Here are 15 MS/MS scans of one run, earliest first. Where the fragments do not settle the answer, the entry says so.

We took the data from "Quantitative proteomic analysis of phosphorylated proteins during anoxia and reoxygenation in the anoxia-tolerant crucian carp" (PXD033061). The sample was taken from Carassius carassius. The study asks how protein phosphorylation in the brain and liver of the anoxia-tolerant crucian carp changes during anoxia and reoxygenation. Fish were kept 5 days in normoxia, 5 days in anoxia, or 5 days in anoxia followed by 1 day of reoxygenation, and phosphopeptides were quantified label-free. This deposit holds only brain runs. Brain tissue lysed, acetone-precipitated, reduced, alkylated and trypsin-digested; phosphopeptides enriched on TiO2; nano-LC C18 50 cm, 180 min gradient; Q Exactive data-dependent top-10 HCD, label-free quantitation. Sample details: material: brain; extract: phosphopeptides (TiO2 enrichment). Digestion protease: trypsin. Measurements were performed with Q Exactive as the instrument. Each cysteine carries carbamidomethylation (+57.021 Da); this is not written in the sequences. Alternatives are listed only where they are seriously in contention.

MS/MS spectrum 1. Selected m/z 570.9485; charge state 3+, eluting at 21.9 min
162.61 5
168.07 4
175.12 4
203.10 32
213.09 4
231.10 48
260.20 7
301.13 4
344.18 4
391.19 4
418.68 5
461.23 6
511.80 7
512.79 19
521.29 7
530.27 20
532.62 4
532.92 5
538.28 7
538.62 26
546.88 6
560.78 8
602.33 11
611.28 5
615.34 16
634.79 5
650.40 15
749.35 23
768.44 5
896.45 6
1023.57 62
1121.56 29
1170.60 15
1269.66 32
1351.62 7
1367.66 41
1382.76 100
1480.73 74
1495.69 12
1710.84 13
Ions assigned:
a2+: 203.10
b2-H2O+: 213.09
b2+: 231.10
y2+: 260.20
b3+: 344.18
precursor-H3PO4+++: 538.28
y5+: 615.34
y10++: 634.79
y10-H3PO4+: 1170.60
y11-H3PO4+: 1269.66
y11+: 1367.66
y12-H3PO4+: 1382.76
y12+: 1480.73
precursor+: 1710.84
Call: TEIVSDRKS[+79.9663]PEELK
Estimated confidence: 45%
Not ruled out: TEIVS[+79.9663]DRKSPEELK [5%]
Observed mass: 1709.824 Da

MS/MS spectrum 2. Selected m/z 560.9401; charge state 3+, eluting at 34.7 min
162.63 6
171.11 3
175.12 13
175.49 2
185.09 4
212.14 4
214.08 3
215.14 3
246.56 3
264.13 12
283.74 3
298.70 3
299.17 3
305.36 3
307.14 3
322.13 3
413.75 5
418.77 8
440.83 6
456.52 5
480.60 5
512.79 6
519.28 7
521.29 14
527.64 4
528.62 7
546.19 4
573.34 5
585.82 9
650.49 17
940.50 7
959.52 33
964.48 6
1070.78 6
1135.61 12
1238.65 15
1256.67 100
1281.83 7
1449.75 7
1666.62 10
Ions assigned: -
Call: not identified
Observed mass: 1679.798 Da

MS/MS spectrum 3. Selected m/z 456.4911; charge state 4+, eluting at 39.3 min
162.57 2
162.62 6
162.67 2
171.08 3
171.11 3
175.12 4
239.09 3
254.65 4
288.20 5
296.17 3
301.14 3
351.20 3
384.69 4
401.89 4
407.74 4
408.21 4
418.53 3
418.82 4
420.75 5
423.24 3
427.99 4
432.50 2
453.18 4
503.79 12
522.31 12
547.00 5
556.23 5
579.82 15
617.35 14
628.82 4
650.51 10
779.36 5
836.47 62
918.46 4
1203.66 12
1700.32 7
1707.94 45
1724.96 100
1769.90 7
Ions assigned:
y1+: 175.12
y2+: 288.20
b5-NH3++: 296.17
b9++: 503.79
y4+: 522.31
b7+: 836.47
b11-H3PO4+: 1203.66
Call: RRPTPLDIGQS[+79.9663]PHLR
Estimated confidence: 85%
Chemical formula: C75H128N27O24P
Theoretical neutral mass: 1821.9363 Da
Intensity explained: 28%
Backbone bonds with an ion: 5 of 14
Observed mass: 1821.935 Da
Order not shown by the fragments: R1-D7, I8-G9, Q10-S11, P12-H13

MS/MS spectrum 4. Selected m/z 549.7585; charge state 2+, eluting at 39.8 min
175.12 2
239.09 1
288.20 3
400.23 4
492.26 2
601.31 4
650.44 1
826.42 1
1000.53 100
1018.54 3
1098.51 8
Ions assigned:
y1+: 175.12
y4+: 400.23
b5-H3PO4+: 601.31
b8-H3PO4+: 826.42
precursor+: 1098.51
Call: LFS[+79.9663]RDAPGR
Estimated confidence: 80%
Observed mass: 1097.502 Da

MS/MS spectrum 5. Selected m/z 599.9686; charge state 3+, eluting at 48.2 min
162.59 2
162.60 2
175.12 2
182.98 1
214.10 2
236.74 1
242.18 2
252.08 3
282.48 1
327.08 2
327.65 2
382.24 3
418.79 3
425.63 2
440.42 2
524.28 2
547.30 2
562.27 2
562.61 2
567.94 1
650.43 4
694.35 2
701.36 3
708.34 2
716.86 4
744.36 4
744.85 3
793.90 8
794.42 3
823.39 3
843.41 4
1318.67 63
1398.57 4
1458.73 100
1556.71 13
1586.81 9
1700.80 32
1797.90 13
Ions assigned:
y1+: 175.12
b2+: 242.18
b4-H3PO4+: 382.24
y5+: 694.35
y11-H3PO4++: 701.36
y13-H3PO4++: 793.90
y6+: 823.39
y10+: 1318.67
y12-H3PO4+: 1458.73
y12+: 1556.71
y13-H3PO4+: 1586.81
Call: LKGT[+79.9663]PERIELENYR
Estimated confidence: 90%
Chemical formula: C75H125N22O27P
Theoretical neutral mass: 1796.8822 Da
Intensity explained: 66%
Backbone bonds with an ion: 5 of 13
Observed mass: 1796.884 Da
Order not shown by the fragments: L1-K2, G3-T4, P5-I8, L10-Y13

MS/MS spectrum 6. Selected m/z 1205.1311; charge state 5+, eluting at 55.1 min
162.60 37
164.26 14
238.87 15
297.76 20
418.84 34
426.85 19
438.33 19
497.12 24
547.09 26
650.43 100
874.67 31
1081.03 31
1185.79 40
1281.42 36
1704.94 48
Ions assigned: -
Call: unassigned
Observed mass: 6020.619 Da

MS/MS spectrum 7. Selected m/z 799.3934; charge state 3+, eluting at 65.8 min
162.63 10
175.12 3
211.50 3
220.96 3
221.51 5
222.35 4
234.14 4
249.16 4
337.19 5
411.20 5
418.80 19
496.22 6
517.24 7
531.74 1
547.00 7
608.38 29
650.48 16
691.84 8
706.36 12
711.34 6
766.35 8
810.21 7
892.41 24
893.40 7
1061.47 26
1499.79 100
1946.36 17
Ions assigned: -
Call: not identified
Observed mass: 2395.158 Da

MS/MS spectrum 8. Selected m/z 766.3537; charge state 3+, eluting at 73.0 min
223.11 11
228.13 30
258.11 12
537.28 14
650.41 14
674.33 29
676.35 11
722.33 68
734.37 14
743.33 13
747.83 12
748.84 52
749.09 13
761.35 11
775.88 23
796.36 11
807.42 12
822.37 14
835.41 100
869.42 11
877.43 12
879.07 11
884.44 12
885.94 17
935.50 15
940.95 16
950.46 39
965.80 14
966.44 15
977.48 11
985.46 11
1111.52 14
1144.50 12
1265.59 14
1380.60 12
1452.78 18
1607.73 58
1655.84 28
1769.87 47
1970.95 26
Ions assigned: -
Call: none found
Observed mass: 2296.039 Da

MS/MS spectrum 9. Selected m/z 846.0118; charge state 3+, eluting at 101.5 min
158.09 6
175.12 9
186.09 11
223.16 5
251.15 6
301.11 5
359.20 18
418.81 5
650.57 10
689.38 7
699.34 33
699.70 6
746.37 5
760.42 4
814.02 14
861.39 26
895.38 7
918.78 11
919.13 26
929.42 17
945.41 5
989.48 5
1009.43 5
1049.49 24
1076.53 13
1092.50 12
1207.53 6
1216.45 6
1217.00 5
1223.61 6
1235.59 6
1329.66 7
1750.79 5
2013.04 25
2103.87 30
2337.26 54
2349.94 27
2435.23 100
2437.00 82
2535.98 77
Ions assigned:
y1-NH3+: 158.09
y1+: 175.12
y6+: 746.37
y7+: 861.39
y8+: 989.48
y9+: 1076.53
y10+: 1223.61
Call: DRAS[+79.9663]DDEWEEFSKDEIEEAR
Estimated confidence: 90%
Chemical formula: C102H151N28O46P
Theoretical neutral mass: 2535.0075 Da
Intensity explained: 10%
Backbone bonds with an ion: 6 of 19
Observed mass: 2535.014 Da
Order not shown by the fragments: D1-E10, E15-A19

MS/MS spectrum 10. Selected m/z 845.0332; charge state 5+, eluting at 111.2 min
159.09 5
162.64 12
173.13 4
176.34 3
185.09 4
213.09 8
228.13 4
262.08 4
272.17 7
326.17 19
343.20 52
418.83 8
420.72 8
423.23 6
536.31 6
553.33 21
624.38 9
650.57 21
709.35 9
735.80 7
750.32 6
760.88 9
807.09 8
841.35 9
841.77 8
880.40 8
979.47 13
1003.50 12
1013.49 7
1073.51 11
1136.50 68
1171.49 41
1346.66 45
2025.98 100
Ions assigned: -
Call: no peptide assigned
Observed mass: 4220.130 Da

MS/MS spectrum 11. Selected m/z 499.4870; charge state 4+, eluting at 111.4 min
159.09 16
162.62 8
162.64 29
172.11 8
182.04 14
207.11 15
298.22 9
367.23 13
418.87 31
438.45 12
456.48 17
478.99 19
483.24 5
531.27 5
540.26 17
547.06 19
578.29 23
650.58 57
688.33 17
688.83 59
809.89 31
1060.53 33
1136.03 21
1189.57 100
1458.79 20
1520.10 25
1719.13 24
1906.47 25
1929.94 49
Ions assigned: -
Call: unidentified
Observed mass: 1993.919 Da

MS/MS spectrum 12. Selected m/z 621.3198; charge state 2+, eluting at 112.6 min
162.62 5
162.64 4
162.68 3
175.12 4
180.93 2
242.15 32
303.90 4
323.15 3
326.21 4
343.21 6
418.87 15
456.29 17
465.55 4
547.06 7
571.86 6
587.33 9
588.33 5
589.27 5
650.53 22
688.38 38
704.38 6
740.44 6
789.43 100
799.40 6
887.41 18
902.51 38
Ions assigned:
y1+: 175.12
b3+: 242.15
y3-H3PO4+: 343.21
b5+: 456.29
y5-H3PO4+: 587.33
b7+: 688.38
y7-H3PO4+: 789.43
y7+: 887.41
y8-H3PO4+: 902.51
Call: GAILTTMLVS[+79.9663]R
Estimated confidence: 85%
Not ruled out: GAILTT[+79.9663]MLVSR [10%]
Chemical formula: C50H93N14O18PS
Theoretical neutral mass: 1240.6251 Da
Intensity explained: 71%
Backbone bonds with an ion: 5 of 10
Observed mass: 1240.625 Da
Order not shown by the fragments: G1-I3, T6-M7, L8-S10

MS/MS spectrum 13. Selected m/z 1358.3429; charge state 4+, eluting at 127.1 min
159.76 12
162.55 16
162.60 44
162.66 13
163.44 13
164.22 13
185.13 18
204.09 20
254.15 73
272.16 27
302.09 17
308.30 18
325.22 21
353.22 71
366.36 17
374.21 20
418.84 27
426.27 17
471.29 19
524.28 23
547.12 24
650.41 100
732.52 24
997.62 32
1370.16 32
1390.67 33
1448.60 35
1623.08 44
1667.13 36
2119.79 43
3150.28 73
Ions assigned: -
Call: no peptide assigned
Observed mass: 5429.342 Da

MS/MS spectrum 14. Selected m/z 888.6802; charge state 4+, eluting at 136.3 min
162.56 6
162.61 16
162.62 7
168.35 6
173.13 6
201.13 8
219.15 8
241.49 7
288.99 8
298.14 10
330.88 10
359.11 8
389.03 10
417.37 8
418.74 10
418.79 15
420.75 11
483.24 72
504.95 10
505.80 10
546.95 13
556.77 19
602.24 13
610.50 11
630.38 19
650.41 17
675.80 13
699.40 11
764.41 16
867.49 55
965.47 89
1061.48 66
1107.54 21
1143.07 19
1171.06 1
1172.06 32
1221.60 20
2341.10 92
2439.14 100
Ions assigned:
int. SL-CO: 173.13
int. SL: 201.13
y9++: 483.24
y10++: 556.77
y6+: 630.38
y7-H3PO4+: 699.40
y9-H3PO4+: 867.49
y9+: 965.47
b23++: 1171.06
b23+: 2341.10
Call: FGHGSAELENCLYVVGGHTAIAGVFPAS[+79.9663]PSVSLK
Estimated confidence: 60%
Observed mass: 3550.692 Da

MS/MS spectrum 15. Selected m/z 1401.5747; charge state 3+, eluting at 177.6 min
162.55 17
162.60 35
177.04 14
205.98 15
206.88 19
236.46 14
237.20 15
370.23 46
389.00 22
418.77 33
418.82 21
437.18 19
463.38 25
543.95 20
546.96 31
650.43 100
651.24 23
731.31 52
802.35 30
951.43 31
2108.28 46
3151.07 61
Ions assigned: -
Call: unassigned
Observed mass: 4201.702 Da